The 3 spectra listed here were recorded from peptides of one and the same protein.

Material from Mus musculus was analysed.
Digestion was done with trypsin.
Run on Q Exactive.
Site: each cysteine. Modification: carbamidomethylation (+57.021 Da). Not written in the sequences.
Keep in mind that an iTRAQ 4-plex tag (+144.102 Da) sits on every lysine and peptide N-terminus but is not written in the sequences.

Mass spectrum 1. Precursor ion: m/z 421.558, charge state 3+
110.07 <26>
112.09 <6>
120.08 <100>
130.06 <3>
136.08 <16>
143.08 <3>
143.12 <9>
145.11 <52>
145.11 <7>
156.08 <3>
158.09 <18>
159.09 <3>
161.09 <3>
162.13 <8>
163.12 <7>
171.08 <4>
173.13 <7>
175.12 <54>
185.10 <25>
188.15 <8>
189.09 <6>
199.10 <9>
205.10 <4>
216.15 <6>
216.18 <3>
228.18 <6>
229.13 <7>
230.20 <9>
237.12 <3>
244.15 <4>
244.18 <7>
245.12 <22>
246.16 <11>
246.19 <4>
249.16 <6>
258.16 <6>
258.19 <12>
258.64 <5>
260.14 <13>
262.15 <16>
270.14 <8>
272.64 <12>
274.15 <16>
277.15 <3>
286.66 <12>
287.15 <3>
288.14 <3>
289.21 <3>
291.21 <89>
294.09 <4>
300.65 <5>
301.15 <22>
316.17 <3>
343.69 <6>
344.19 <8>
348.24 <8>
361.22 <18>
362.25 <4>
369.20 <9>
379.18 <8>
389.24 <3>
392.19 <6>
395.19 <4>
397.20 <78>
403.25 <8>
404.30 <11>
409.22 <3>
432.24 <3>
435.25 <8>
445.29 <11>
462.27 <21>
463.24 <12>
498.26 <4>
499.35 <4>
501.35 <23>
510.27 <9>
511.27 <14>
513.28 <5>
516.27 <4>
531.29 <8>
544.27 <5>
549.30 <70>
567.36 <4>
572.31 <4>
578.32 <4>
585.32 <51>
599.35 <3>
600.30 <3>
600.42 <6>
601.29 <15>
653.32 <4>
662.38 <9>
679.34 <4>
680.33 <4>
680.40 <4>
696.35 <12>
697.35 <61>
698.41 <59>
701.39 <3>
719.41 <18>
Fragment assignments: 175.12 y1; 262.15 y2; 361.22 y3; 462.27 y4; 549.30 y5; 662.38 y6; 719.41 y7; 260.14 b1; 397.20 b2; 199.10 b2²⁺; 544.27 b3; 272.64 b3²⁺; 601.29 b4; 301.15 b4²⁺; 158.09 y1-NH3; 245.12 y2-NH3; 344.19 y3-NH3; 531.29 y5-H2O; 701.39 y7-H2O; 379.18 b2-H2O; 697.35 b5-NH3; 369.20 a2; 516.27 a3; 161.09 ST-CO internal; 171.08 ST-H2O internal; 189.09 ST internal; 205.10 FG internal; 110.07 imm H; 112.09 imm R-NH3; 120.08 imm F; 145.11 whole tag
Interpretation: N[+0.9840]HFGISTVSR
Confidence in the match: confident

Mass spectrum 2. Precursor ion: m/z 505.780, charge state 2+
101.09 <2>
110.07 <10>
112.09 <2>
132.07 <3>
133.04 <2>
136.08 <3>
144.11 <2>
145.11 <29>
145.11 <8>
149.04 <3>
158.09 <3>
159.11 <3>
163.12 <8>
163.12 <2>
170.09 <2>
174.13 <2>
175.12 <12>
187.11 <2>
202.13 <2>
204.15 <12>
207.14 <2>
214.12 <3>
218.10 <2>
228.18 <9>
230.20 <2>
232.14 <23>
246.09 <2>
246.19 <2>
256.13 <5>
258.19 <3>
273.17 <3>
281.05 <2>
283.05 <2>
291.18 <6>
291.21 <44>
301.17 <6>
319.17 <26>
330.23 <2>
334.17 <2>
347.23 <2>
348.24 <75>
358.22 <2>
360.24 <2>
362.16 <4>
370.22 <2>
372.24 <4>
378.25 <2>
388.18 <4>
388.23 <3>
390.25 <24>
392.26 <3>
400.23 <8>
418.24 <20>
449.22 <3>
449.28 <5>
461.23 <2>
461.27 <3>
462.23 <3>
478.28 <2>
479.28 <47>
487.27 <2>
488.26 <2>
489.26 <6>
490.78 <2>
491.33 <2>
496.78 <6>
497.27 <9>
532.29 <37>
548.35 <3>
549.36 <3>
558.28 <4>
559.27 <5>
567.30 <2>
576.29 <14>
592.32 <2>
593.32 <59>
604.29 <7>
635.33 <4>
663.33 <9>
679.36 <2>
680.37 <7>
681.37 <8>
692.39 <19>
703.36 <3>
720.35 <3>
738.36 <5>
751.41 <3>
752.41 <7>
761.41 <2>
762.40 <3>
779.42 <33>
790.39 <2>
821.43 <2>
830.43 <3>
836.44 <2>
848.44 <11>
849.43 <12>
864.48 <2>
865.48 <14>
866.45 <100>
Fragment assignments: 291.21 y1; 348.24 y2; 479.28 y3; 593.32 y4; 692.39 y5; 779.42 y6; 232.14 b1; 319.17 b2; 418.24 b3; 532.29 b4; 663.33 b5; 720.35 b6; 330.23 y2-H2O; 461.27 y3-H2O; 576.29 y4-NH3; 761.41 y6-H2O; 762.40 y6-NH3; 301.17 b2-H2O; 400.23 b3-H2O; 204.15 a1; 291.18 a2; 390.25 a3; 635.33 a5; 496.78 precursor-H2O²⁺; 497.27 precursor-NH3²⁺; 159.11 SV-CO internal; 187.11 SV internal; 214.12 VN internal; 218.10 NM-CO internal; 246.09 NM internal; 145.11 whole tag
Interpretation: SSVNMGK
Confidence in the match: confident

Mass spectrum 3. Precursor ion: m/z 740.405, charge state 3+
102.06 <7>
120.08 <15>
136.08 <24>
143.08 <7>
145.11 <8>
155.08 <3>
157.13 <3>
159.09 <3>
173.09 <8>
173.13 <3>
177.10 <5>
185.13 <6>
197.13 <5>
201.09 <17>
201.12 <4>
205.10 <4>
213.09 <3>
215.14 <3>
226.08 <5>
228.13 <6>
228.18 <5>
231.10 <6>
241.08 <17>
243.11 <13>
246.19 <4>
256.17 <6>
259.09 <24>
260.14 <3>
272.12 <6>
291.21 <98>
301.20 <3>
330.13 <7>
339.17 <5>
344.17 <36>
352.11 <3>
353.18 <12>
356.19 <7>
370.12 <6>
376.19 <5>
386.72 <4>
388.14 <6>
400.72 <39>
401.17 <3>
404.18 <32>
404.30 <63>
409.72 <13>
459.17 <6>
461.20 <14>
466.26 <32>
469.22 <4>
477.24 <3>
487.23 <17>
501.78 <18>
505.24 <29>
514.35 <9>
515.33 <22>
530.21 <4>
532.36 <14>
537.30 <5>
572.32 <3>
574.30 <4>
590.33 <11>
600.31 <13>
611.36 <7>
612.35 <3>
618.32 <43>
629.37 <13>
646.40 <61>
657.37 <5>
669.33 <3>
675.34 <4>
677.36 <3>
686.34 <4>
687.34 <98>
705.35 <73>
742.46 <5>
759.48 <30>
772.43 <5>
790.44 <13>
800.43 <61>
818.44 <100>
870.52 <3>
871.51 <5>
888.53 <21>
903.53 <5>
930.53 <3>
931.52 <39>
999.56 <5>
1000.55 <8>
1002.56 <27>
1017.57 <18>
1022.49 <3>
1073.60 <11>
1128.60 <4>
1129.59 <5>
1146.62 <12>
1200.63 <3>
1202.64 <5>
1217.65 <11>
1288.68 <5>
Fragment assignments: 291.21 y1; 404.30 y2; 532.36 y3; 646.40 y4; 759.48 y5; 888.53 y6; 1017.57 y7; 1146.62 y8; 1217.65 y9; 1288.68 y10; 260.14 b1; 505.24 b4; 618.32 b5; 705.35 b6; 818.44 b7; 931.52 b8; 1002.56 b9; 1073.60 b10; 1202.64 b11; 514.35 y3-H2O; 515.33 y3-NH3; 629.37 y4-NH3; 742.46 y5-NH3; 870.52 y6-H2O; 871.51 y6-NH3; 999.56 y7-H2O; 1000.55 y7-NH3; 1128.60 y8-H2O; 1129.59 y8-NH3; 1200.63 y9-NH3; 487.23 b4-H2O; 600.31 b5-H2O; 687.34 b6-H2O; 800.43 b7-H2O; 477.24 a4; 590.33 a5; 677.36 a6; 790.44 a7; 903.53 a8; 143.08 AA internal; 157.13 LA-CO internal; 173.09 AE-CO internal; 173.13 IS-CO internal; 185.13 LA internal; 197.13 TI-H2O internal; 201.09 AE internal; 201.12 IS internal; 215.14 TI internal; 228.13 IN internal; 231.10 EE-CO internal; 241.08 EE-H2O internal; 243.11 NQ internal; 256.17 LAA internal; 259.09 EE internal; 272.12 AAE internal; 330.13 AEE internal; 356.19 INQ internal; 370.12 EEE-H2O internal; 388.14 EEE internal; 401.17 AAEE internal; 459.17 AEEE internal; 102.06 imm E; 145.11 whole tag
Interpretation: N[+0.9840]GSTISLLAAEEEINQLK
Confidence in the match: confident

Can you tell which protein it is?
Mitochondria-eating protein (Spata18, Q0P557).

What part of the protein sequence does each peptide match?
SSVNMGK (87-93), NGSTISLLAAEEEINQLK (152-169), NHFGISTVSR (514-523).

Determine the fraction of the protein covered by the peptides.
35 of its 537 residues (7%).